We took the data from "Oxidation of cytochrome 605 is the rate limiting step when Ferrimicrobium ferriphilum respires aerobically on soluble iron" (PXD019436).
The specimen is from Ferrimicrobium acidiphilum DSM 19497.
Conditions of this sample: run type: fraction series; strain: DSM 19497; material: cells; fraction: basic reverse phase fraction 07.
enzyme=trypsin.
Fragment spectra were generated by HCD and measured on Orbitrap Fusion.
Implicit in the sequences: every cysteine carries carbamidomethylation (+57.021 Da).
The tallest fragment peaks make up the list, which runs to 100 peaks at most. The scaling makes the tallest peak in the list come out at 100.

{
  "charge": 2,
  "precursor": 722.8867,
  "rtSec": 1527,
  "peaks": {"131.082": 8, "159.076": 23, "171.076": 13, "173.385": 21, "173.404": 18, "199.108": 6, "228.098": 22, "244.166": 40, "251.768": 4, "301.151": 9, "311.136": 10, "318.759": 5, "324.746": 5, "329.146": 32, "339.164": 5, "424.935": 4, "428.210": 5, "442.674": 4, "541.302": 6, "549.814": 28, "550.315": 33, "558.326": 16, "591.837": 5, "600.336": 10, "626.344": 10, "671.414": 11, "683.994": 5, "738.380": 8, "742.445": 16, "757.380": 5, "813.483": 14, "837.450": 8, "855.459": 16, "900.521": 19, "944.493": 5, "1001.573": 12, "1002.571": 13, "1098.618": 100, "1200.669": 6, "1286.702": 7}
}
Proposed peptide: SASTPTSAALGSAVPK
Assignment confidence: 0.99
Elemental formula: C61H105N17O23
Calculated monoisotopic mass: 1443.7569 Da
From protein: DUF929 domain-containing protein (FEAC_12650, A0A0D8FV04)
Neutral mass: 1443.759 Da
Annotated peaks:
131.082,a2
159.076,b2
199.108,internal-TP
228.098,b3-H2O
244.166,y2
329.146,b4-H2O
541.302,y6-NH3
549.814,y12²⁺
550.315,y12²⁺ 13C
558.326,y6
600.336,y13²⁺
671.414,y7
742.445,y8
813.483,y9
900.521,y10
1001.573,y11
1002.571,y11 13C
1098.618,y12
1286.702,y14